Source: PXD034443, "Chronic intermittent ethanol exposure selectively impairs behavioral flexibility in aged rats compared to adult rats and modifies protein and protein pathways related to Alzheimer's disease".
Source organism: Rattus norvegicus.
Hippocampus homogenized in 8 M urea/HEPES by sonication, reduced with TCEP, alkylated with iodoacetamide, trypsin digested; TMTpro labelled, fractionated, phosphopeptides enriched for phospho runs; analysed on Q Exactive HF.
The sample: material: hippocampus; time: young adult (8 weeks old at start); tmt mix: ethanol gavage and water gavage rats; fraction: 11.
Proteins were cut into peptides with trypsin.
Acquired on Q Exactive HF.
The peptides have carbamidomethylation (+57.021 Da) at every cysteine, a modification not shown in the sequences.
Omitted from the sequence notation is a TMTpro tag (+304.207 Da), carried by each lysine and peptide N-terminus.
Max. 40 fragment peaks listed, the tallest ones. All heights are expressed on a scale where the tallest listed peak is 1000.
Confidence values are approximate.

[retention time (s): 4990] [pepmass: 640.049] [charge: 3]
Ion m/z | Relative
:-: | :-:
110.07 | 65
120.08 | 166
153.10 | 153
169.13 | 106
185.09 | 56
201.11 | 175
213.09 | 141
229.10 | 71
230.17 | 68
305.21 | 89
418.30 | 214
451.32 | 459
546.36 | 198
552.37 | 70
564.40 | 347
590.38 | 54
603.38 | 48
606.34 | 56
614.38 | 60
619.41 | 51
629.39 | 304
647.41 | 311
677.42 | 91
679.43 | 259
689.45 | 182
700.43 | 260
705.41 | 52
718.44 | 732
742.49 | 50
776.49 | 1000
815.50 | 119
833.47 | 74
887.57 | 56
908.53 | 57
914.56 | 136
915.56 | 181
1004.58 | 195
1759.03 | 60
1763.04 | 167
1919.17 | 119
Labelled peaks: y1 +K = 451.32, y2 +L = 564.40, y3 +D = 679.43, y4 +P = 776.49, y6 +PM = 1004.58, b1 +L = 418.30, b2 +Q = 546.36, b3 +T = 647.41, b4 +A = 718.44, b5 +P = 815.50, b6 +V = 914.56, b3-H2O = 629.39, b4-H2O = 700.43, a3 = 619.41, internal-PD-CO = 185.09, internal-PM-CO = 201.11, internal-PD = 213.09, internal-PM = 229.10, tag ion = 305.21
Likeliest peptide: LQTAPVPMPDLK (0.99)
Chemical formula: C75[13C]14H150N16[15N]4O23S
Theoretical neutral mass: 1917.1255 Da
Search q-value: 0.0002